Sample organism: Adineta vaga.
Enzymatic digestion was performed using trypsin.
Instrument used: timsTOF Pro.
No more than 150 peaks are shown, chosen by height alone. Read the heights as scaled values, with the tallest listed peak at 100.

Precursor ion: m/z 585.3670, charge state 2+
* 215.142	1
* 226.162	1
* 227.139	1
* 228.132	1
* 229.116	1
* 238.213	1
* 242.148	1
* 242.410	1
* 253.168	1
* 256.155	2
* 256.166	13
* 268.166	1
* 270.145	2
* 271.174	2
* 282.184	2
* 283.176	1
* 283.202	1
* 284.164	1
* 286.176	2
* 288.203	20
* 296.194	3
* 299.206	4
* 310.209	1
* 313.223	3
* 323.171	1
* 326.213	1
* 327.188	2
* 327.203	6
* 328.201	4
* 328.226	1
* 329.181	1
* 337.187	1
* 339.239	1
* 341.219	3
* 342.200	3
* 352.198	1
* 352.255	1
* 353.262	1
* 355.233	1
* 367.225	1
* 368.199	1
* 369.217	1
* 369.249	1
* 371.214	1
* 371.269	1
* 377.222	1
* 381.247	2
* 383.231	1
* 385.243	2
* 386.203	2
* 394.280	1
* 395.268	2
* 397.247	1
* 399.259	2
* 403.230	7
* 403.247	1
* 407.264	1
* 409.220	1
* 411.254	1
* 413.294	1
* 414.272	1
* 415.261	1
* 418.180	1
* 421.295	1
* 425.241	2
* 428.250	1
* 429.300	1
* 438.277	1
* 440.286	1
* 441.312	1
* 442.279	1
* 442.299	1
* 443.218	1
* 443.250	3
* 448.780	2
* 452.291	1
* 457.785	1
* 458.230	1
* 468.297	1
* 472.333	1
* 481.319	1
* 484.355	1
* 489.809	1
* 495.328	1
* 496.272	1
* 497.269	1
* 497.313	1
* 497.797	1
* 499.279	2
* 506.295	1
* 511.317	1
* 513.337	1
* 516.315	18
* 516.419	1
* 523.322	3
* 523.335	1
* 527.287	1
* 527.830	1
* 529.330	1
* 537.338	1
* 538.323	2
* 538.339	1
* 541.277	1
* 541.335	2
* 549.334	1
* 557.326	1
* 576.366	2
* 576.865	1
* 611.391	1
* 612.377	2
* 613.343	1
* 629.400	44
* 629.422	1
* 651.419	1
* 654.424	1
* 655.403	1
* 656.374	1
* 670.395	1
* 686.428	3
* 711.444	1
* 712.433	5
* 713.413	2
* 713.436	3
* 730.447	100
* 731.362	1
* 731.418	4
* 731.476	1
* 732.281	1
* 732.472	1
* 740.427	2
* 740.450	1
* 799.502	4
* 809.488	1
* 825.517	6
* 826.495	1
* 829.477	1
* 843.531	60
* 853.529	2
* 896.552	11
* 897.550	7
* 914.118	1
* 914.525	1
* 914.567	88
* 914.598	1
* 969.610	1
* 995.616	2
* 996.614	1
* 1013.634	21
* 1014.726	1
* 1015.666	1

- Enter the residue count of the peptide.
  11 residues.

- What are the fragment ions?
  288.203 y(2) +LR, 403.230 y(3) +D, 516.315 y(4) +I, 629.400 y(5) +L, 730.447 y(6) +T, 843.531 y(7) +L, 914.567 y(8) +A, 457.785 y(8)(2+), 1013.634 y(9) +V, 256.166 b(3) +GVV, 327.203 b(4) +A, 440.286 b(5) +L, 541.335 b(6) +T, 654.424 b(7) +L, 995.616 b(10) +IDL, 271.174 y(2)-17, 386.203 y(3)-17, 611.391 y(5)-18, 612.377 y(5)-17, 712.433 y(6)-18, 713.413 y(6)-17, 825.517 y(7)-18, 896.552 y(8)-18, 448.780 y(8)-18(2+), 523.322 b(6)-18, 299.206 a(4), 513.337 a(6), 576.366 prec-18(2+), 229.116 int ID, 268.166 int ALT-18, 286.176 int ALT, 328.226 int LTL, 385.243 int VALT, 399.259 int ALTL, 443.250 int TLID, 576.865 prec-18(2+)+i, 713.436 y(6)-18+i, 897.550 y(8)-18+i, 996.614 b(10)+i

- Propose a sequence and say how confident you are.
  1. GVVALTLIDLR [0.99]

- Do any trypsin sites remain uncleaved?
  No site was missed.

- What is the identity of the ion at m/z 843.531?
  m/z: 843.531 | Ion: y(7) | Description: the last 7 residues (LTLIDLR), charge 1+